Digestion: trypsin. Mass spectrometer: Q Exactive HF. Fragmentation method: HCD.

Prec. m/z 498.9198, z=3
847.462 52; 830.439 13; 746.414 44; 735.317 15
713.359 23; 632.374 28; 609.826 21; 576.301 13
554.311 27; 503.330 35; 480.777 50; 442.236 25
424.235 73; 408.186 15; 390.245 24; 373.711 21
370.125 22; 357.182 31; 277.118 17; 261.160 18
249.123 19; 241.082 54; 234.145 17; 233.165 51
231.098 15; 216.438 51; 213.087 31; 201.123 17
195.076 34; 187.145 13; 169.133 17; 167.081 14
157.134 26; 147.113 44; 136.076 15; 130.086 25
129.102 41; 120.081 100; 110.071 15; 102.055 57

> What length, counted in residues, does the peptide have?
It contains 12 residues.

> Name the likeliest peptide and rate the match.
EEEFLTNELSRK
Est. probability: 99%

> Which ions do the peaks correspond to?
120.081: imm F; 424.235: y7^2; 102.055: a1; 241.082: b2-H2O; 847.462: y7; 233.165: internal FL-CO; 480.777: y8^2; 147.113: y1; 746.414: y6; 129.102: y1-H2O; 503.330: y4; 632.374: y5; 554.311: y9^2; 130.086: y1-NH3; 390.245: y3; 370.125: b3-H2O; 609.826: y10-H2O^2; 373.711: y6^2; 249.123: internal EF-CO; 261.160: internal FL; 277.118: internal EF; 201.123: internal LS; 231.098: a2; 830.439: y7-NH3

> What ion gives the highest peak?
Ion: imm F. m/z: 120.081. Corresponds to the immonium ion of phenylalanine.